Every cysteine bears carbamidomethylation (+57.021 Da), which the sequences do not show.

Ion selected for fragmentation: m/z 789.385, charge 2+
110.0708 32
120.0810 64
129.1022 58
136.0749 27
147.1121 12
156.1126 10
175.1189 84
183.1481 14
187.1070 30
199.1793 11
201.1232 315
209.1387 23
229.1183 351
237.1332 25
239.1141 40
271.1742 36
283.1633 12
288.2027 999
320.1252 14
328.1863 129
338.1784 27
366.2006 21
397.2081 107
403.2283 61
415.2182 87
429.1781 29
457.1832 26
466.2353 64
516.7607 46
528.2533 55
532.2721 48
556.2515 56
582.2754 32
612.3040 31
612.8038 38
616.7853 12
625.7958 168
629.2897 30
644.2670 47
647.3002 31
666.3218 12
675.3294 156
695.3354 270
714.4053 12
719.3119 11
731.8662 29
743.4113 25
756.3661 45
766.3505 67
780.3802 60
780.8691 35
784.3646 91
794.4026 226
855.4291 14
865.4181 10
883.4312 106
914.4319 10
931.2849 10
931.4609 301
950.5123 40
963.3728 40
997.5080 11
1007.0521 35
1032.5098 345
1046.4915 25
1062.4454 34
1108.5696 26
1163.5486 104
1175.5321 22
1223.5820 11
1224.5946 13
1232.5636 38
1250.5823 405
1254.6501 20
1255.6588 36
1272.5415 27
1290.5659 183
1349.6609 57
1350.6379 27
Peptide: DLVSMTHVYEDLR
Estimated confidence: 99%
Modifications: none
Calculated monoisotopic mass: 1576.7555 Da
Matched intensity: 87%
Bonds covered: 12 of 12
Protein: E3 ubiquitin-protein ligase ZNRF4 (ZNRF4, Q8WWF5)
Protein positions: 192-204
Residues whose order the peaks leave open: none
Matched peaks: {"y1+": 175.1189, "y2+": 288.2027, "y3+": 403.2283, "y4+": 532.2721, "y5+": 695.3354, "y6+": 794.4026, "y7+": 931.4609, "y7++": 466.2353, "y8+": 1032.5098, "y8++": 516.7607, "y9+": 1163.5486, "y9++": 582.2754, "y10+": 1250.5823, "y10++": 625.7958, "y11+": 1349.6609, "y11++": 675.3294, "y12++": 731.8662, "b2+": 229.1183, "b3+": 328.1863, "b4+": 415.2182, "b6+": 647.3002, "b7+": 784.3646, "b8+": 883.4312, "b9+": 1046.4915, "b10+": 1175.5321, "b11+": 1290.5659, "y2-NH3+": 271.1742, "y7-NH3+": 914.4319, "y10-H2O+": 1232.5636, "y10-H2O++": 616.7853, "y11-H2O++": 666.3218, "b4-H2O+": 397.2081, "b5-H2O+": 528.2533, "b6-H2O+": 629.2897, "b7-H2O+": 766.3505, "b8-H2O+": 865.4181, "a2+": 201.1232, "a7+": 756.3661, "precursor-H2O++": 780.3802, "precursor-NH3++": 780.8691, "int VS": 187.1070, "int HV-CO": 209.1387, "int HV": 237.1332, "int TH": 239.1141, "int SMT": 320.1252, "int SMTH": 457.1832, "immonium H": 110.0708, "immonium Y": 136.0749}

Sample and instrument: organism=Homo sapiens. Fragmentation type: HCD.